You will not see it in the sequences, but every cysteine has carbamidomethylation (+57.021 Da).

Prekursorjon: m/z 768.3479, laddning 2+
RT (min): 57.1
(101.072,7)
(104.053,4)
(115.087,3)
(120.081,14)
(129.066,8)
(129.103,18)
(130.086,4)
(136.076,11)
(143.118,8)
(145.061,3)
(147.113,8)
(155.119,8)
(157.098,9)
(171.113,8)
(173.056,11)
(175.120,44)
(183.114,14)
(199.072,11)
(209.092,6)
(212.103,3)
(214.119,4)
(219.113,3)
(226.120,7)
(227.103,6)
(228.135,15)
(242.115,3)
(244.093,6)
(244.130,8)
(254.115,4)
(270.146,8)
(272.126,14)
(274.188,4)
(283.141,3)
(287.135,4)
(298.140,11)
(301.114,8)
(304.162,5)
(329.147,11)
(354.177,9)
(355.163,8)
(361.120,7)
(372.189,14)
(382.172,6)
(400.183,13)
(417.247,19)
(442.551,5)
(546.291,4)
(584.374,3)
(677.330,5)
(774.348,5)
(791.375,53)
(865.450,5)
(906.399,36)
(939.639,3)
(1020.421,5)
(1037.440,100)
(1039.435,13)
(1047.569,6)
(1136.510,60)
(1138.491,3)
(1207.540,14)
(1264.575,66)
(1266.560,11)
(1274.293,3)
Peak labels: y1 +R 175.12; y2 +E 304.16; y3 +L 417.25; y4 +E 546.29; y5 +M 677.33; y6 +N 791.38; y7 +D 906.40; y8 +M 1037.44; y9 +V 1136.51; y10 +A 1207.54; y11 +G 1264.58; b2 +DG 173.06; b3 +V 272.13; b4 +G 329.15; b5 +A 400.18; y2-NH3 287.14; y6-NH3 774.35; y8-NH3 1020.42; b3-H2O 254.12; b5-H2O 382.17; a2 145.06; a3 244.13; a5 372.19; int(GA-CO) 101.07; int(GA) 129.07; int(GV-CO) 129.10; int(AV-CO) 143.12; int(GV) 157.10; int(AV) 171.11; int(GVG) 214.12; int(VGA) 228.14; int(MDN) 361.12; imm. M 104.05
Best match: DGVGAVMDNMELER (99%)
Molecular formula: C61H102N18O24S2; Calculated mass: 1534.6756 Da; Share of listed intensity explained: 74%; Bonds covered: 12 of 13; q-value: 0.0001; Neutral mass: 1534.681 Da

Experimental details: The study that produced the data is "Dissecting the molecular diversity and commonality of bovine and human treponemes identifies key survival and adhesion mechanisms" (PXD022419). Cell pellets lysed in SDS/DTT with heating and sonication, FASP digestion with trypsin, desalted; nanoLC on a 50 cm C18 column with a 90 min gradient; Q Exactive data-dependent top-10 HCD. Sample conditions: organism: Treponema sp. T19; material: cell pellet. Proteins were subjected to digestion with trypsin. Data acquired on Q Exactive.